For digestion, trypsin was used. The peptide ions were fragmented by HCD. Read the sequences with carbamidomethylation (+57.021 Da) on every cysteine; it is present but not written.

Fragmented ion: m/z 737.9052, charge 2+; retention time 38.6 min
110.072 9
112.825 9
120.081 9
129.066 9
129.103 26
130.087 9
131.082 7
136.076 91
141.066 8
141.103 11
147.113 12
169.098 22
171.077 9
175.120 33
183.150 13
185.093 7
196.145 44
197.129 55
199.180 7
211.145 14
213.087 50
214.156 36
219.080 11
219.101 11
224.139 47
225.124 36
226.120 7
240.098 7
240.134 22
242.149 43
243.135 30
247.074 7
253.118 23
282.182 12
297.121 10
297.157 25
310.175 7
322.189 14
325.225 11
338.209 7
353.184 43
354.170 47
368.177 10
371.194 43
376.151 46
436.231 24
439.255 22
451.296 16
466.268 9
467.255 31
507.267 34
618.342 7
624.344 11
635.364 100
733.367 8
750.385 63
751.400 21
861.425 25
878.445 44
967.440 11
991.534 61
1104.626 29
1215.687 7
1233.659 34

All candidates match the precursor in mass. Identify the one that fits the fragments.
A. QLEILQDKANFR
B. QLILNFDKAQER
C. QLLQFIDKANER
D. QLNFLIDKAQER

Best fit: A
The matched b and y ions number 12 for A, 3 for B, 3 for C and 3 for D.

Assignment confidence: very strong
Ions assigned: 120.081 imm. F | 175.120 y1 | 214.156 a2 | 224.139 b2-H2O | 225.124 b2-NH3 | 242.149 b2 | 243.135 int(LE) | 322.189 y2 | 353.184 b3-H2O | 354.170 b3-NH3 | 371.194 b3 | 436.231 y3 | 466.268 b4-H2O | 467.255 b4-NH3 | 507.267 y4 | 618.342 y5-NH3 | 635.364 y5 | 733.367 y6-NH3 | 750.385 y6 | 861.425 y7-NH3 | 878.445 y7 | 991.534 y8 | 1104.626 y9 | 1233.659 y10